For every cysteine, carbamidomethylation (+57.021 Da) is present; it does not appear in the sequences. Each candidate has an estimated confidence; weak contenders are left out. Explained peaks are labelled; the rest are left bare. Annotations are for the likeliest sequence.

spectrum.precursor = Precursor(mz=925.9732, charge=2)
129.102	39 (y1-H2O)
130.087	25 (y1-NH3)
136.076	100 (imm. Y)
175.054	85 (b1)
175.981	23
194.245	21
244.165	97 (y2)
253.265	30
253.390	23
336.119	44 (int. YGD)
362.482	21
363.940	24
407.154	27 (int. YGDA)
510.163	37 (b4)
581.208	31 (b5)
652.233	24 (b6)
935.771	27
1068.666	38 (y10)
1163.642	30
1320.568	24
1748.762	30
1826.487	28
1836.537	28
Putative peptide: (carb)-MYGDAAMTALILEALPK
Certainty: weak, 40%
Also possible: none
Observed mass: 1849.932 Da

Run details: Biological source: Nematostella vectensis. Enzyme: trypsin. MS2 spectra: HCD, acquired on Q Exactive.